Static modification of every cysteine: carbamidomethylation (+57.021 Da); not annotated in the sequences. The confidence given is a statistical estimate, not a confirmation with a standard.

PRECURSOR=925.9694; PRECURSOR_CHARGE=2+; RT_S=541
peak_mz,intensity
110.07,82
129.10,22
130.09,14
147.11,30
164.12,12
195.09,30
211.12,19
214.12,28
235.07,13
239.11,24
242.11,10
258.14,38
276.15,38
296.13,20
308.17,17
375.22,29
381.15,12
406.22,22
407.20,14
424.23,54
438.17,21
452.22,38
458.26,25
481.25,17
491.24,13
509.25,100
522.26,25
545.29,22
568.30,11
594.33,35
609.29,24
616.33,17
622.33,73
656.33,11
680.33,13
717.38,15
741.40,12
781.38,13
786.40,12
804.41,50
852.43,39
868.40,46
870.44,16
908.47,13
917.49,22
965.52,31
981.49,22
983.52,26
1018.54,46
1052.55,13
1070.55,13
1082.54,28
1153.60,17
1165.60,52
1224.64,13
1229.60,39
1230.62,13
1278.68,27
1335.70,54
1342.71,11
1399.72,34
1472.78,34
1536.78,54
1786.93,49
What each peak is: immonium H = 110.07, y1-H2O = 129.10, y1-NH3 = 130.09, y1 = 147.11, internal-HG = 195.09, internal-TH-CO = 211.12, b2 = 214.12, internal-SM(ox) = 235.07, internal-TH = 239.11, y2-H2O = 258.14, y2 = 276.15, internal-THG = 296.13, internal-HGI = 308.17, y3 = 375.22, a4 = 424.23, b4 = 452.22, y4-CH4SO = 458.26, a5 = 481.25, b5-H2O = 491.24, b5 = 509.25, y4 = 522.26, a6 = 594.33, y5 = 609.29, y6-CH4SO = 616.33, b6 = 622.33, b13-H2O 2+ = 656.33, y6 = 680.33, y7-CH4SO = 717.38, y7 = 781.38, y8-CH4SO = 804.41, b8-H2O = 852.43, y8 = 868.40, b8 = 870.44, y9-CH4SO = 917.49, b9-H2O = 965.52, y9 = 981.49, b9 = 983.52, y10-CH4SO = 1018.54, b10-H2O = 1052.55, b10 = 1070.55, y10 = 1082.54, b11-H2O = 1153.60, y11-CH4SO = 1165.60, b12-H2O = 1224.64, y11 = 1229.60, y12-CH4SO = 1278.68, y13 = 1399.72, y14-CH4SO = 1472.78, y14 = 1536.78
Putative peptide: VNTHGIFTISTASM(ox)VEK
ID confidence: high
Next best: none
Mods: oxidation on M14 | Monoisotopic mass: 1849.9244 Da | Bonds covered: 15 of 16 | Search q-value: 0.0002

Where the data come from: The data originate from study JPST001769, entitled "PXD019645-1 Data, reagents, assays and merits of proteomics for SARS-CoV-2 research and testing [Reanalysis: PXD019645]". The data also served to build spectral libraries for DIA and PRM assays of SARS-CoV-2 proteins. Proteins were digested with trypsin. The mass spectrometer used for acquisition was Orbitrap Fusion Lumos.